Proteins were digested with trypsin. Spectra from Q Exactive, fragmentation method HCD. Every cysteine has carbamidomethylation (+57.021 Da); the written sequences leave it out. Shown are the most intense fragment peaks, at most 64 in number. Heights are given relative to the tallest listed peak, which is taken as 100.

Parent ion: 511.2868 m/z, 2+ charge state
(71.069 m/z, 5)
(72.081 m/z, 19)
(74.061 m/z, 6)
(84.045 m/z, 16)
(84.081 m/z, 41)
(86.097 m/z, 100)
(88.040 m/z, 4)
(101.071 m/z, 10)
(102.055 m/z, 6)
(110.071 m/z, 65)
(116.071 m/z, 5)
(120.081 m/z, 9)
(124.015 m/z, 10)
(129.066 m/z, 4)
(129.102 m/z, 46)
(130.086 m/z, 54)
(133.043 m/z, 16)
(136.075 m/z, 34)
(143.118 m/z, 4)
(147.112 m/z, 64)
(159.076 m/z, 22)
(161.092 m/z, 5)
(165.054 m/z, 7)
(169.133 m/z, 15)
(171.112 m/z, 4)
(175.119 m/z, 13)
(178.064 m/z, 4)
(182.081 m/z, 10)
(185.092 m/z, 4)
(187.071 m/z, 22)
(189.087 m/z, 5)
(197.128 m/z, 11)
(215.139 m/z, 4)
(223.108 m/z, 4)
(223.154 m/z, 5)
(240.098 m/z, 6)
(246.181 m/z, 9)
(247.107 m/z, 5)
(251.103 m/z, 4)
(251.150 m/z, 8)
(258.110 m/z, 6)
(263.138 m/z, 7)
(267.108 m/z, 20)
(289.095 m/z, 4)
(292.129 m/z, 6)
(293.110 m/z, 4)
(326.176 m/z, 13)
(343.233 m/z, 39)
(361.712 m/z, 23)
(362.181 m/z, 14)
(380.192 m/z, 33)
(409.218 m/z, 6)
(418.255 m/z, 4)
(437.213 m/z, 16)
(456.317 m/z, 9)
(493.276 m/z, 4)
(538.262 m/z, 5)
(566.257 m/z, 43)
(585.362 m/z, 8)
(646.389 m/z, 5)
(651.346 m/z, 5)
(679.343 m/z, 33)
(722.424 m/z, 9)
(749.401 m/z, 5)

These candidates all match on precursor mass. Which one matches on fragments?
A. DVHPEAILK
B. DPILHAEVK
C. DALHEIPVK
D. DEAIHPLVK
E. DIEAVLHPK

Answer: C
b and y ions matched: 1 for A, 3 for B, 12 for C, 4 for D and 1 for E.

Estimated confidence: 0.99
Peak assignments:
72.08: imm. V
84.05: imm. E-H2O
84.08: imm. K-NH3
86.10: imm. L/I
88.04: a1
102.06: imm. E
110.07: imm. H
129.10: y1-H2O
130.09: y1-NH3
147.11: y1
159.08: a2
169.13: PV-CO internal
187.07: b2
197.13: PV internal
223.15: LH-CO internal
246.18: y2
251.15: LH internal
267.11: HE internal
343.23: y3
361.71: y6++
362.18: LHE-H2O internal
380.19: LHE internal
409.22: a4
418.26: y7++
437.21: b4
456.32: y4
493.28: LHEI internal
538.26: a5
566.26: b5
585.36: y5
651.35: a6
679.34: b6
722.42: y6